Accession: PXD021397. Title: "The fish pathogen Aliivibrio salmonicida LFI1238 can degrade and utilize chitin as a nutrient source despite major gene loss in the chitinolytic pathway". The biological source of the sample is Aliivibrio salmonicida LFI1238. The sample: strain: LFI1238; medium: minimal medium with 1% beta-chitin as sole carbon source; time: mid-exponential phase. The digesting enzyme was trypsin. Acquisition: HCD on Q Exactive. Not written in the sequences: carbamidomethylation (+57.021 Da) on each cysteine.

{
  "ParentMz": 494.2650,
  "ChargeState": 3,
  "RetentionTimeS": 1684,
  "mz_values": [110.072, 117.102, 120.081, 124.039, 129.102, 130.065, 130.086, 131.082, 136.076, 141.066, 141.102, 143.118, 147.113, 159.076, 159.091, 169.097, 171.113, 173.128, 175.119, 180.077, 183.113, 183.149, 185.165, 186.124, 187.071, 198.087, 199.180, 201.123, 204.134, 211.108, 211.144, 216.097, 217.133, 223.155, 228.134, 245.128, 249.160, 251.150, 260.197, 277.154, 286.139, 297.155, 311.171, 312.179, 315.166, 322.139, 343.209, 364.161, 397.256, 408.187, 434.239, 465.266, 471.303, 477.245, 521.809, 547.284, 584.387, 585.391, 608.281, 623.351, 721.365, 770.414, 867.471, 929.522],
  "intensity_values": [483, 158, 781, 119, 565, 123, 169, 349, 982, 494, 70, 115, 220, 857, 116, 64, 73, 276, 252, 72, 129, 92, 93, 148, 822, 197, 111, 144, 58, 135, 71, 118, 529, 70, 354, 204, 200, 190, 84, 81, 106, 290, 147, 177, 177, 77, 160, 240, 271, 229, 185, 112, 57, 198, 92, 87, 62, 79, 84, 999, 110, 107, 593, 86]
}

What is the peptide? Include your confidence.
GEVQSIPFPEHLK (high)

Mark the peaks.
  623.351 y5
  159.076 a2
  187.071 b2
  120.081 imm. F
  867.471 y7
  129.102 y1-H2O
  110.072 imm. H
  297.155 internal VQS-H2O
  397.256 y3
  364.161 internal PEH
  147.113 y1
  477.245 internal PEHL
  434.239 y7(2+)
  312.179 y5(2+)
  315.166 internal VQS
  130.086 y1-NH3
  721.365 internal PFPEHL
  770.414 y6
  286.139 b3
  260.197 y2
  608.281 internal PFPEH

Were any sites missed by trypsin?
None present.

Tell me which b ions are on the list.
b2 and b3.

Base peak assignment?
Ion: y5. m/z: 623.351. Corresponds to the last 5 residues (PEHLK), charge 1+.